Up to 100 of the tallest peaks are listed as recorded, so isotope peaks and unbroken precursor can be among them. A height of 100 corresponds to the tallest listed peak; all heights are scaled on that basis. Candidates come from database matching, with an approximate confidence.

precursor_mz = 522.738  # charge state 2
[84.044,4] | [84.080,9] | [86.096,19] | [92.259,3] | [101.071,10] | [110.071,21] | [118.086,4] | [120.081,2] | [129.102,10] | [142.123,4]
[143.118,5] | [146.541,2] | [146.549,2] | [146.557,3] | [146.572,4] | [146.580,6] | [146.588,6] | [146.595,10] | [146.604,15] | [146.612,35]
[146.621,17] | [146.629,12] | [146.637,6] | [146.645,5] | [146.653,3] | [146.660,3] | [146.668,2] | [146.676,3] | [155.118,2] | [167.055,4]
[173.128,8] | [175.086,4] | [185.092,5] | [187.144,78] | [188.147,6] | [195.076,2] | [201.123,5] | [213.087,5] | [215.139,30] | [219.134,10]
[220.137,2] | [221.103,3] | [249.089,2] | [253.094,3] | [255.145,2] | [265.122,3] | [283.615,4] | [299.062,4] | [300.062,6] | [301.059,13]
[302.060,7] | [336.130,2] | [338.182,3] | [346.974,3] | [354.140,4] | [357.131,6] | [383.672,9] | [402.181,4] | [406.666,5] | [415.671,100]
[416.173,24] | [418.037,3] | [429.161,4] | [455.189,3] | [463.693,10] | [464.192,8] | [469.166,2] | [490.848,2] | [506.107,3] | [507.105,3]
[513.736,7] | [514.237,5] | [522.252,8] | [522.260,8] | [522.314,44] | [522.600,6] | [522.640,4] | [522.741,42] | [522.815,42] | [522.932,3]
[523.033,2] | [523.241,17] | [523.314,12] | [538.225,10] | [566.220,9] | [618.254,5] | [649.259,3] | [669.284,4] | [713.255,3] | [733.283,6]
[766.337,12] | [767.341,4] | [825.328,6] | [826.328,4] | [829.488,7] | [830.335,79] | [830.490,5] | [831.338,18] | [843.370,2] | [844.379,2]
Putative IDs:
1. TLPDTDHM[+15.9949]V (0.99)
Modifications: oxidation on M8 | Molecular formula: C43H69N11O17S | Bonds covered: 6 of 8 | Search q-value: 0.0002 | Source protein: Zinc finger and BTB domain-containing protein 38 (ZBTB38, Q8NAP3) | Species: Homo sapiens | Precursor neutral mass: 1043.461 Da
Fragment matches: 415.671: y7++, 830.335: y7, 187.144: a2, 522.741: p++, 215.139: b2, 416.173: y7++ 13C, 110.071: imm H, 86.096: imm L/I, 831.338: y7 13C, 766.337: y7-CH4SO, 383.672: y7-CH4SO++, 566.220: int PDTDH, 513.736: p-H2O++, 188.147: a2 13C, 733.283: y6, 406.666: y7-H2O++, 618.254: y5, 213.087: int PD, 185.092: int PD-CO, 201.123: y2-CH4SO, 514.237: p-H2O++ 13C, 354.140: int TDH, 118.086: y1, 767.341: y7-CH4SO 13C, 669.284: y6-CH4SO, 429.161: int PDTD, 402.181: y3, 338.182: y3-CH4SO, 265.122: y2, 455.189: b8-H2O++, 713.255: int PDTDHM[+15.9949], 253.094: int DH, 336.130: int TDH-H2O, 469.166: int DTDH

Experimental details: Source organism: Homo sapiens. A protease was not used on the sample before the peptides were measured. How were the spectra acquired? On Orbitrap Fusion, using HCD.